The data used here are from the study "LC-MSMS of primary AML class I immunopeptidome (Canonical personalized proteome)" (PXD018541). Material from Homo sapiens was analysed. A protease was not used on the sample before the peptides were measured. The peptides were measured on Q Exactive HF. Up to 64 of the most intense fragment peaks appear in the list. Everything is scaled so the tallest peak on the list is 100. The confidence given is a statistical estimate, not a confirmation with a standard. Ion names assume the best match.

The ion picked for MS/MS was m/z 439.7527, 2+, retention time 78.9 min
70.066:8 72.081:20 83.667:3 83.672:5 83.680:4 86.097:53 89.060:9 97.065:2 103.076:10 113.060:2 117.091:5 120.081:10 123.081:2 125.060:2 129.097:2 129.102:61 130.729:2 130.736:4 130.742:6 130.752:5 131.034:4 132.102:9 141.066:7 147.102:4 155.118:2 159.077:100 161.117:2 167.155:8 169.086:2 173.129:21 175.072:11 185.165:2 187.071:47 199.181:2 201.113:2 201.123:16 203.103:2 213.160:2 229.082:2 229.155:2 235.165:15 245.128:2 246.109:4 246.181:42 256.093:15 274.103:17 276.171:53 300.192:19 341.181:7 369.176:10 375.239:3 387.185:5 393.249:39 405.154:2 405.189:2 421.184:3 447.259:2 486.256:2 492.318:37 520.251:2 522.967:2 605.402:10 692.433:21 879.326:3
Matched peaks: 246.18 y2 | 393.25 y3 | 492.32 y4 | 605.40 y5 | 692.43 y6 | 187.07 b2 | 274.10 b3 | 387.19 b4 | 486.26 b5 | 229.16 y2-NH3 | 375.24 y3-H2O | 256.09 b3-H2O | 369.18 b4-H2O | 159.08 a2 | 246.11 a3 | 173.13 SL-CO internal | 185.17 LV-CO internal | 201.12 SL internal | 213.16 LV internal | 276.17 FK internal | 300.19 SLV internal | 447.26 SLVF internal | 72.08 imm. V | 86.10 imm. L/I | 120.08 imm. F
Peptide: DASLVFKV
ID confidence: 0.99
Formula: C41H67N9O12; Calculated mass: 877.4909 Da; Error: -0.1 ppm; Bond coverage: 5 of 7; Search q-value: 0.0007; Protein's organism: Homo sapiens; Stretches of unproven order: D1-A2, K7-V8